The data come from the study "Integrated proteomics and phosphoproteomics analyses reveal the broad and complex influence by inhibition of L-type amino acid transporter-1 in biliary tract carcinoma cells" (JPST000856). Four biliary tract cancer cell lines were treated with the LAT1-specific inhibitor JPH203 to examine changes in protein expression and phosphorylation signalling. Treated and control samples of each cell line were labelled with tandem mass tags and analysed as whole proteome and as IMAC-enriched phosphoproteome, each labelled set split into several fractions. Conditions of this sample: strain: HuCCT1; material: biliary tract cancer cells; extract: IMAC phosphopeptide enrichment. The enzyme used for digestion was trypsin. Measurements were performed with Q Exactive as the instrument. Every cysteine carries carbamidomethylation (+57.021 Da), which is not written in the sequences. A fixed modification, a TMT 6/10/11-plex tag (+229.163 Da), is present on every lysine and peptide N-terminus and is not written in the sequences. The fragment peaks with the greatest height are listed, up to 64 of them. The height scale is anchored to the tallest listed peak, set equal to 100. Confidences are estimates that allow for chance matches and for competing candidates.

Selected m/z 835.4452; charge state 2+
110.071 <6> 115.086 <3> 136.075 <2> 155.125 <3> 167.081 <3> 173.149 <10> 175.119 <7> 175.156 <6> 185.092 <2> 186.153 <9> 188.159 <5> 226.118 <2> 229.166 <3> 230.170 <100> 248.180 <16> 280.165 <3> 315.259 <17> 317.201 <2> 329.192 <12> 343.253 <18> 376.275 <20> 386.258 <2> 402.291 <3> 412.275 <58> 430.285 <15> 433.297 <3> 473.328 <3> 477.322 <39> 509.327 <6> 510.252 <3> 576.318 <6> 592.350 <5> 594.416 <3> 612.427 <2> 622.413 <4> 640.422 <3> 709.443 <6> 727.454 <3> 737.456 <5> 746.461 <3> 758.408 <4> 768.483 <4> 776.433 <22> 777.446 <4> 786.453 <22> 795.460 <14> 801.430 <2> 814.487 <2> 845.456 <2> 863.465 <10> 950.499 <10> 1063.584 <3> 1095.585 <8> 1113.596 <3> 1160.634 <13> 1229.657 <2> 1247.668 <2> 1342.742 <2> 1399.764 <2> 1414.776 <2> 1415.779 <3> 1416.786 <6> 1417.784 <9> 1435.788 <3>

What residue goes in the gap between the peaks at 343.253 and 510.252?
The gap amounts to 166.999; the matching residue is serine (S) with phosphorylation at residue mass 166.998.

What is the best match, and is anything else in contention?
LS[Phospho]PLSSPSDTK - 99%

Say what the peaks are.
ion	m/z
y1 +K	376.275
y2 +T	477.322
y3 +D	592.350
y5 +PS	776.433
y6 +S	863.465
y7 +S	950.499
y8 +L	1063.584
y9 +P	1160.634
b1 +L	343.253
b2 +S[Phospho]	510.252
y6-H2O	845.456
y10-H3PO4	1229.657
b2-H3PO4	412.275
b3-H3PO4	509.327
b4-H3PO4	622.413
b5-H3PO4	709.443
b9-H3PO4	1095.585
a1	315.259
p-H3PO4^2	786.453
internal-SP-H2O	167.081
internal-SP	185.092
cleaved tag	230.170

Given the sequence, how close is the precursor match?
The theoretical m/z is 835.4443, which gives an error of +1.0 ppm.

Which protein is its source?
Apoptotic chromatin condensation inducer in the nucleus (ACIN1, Q9UKV3), residues 477 to 487.